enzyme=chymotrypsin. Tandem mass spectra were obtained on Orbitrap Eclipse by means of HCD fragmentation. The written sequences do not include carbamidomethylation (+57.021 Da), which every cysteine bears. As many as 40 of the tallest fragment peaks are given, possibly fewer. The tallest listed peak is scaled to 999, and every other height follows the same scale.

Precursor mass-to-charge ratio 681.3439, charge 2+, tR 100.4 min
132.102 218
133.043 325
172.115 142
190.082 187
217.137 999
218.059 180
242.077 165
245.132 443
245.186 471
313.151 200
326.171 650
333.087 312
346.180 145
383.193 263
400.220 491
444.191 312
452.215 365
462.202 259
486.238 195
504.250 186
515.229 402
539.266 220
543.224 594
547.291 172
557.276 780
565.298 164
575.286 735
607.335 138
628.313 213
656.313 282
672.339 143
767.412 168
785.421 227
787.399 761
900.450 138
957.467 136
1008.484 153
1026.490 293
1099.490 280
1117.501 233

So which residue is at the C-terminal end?
Leucine or isoleucine, i.e. L/I.

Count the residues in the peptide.
The peptide is 13 residues long.

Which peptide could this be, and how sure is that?
MITGTAPLDGCIL (0.99)

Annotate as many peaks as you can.
217.137	a2
557.276	b6-H2O
787.399	y7
575.286	b6
326.171	internal PLD
543.224	internal PLDGC
245.186	y2
245.132	b2
133.043	imm(C(cam))
333.087	internal DGC
1099.490	b11-H2O
383.193	internal PLDG
1117.501	b11
785.421	b8
132.102	y1
486.238	b5-H2O
504.250	b5
218.059	internal GC
547.291	a6
767.412	b8-H2O
346.180	b3
672.339	b7
900.450	b9
957.467	b10

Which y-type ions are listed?
y1, y2 and y7.

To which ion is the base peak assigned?
The annotation at m/z 217.137 is a2, which stands for the first 2 residues (MI), charge 1+, minus CO.

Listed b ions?
b2, b3, b5, b6, b7, b8, b9, b10 and b11.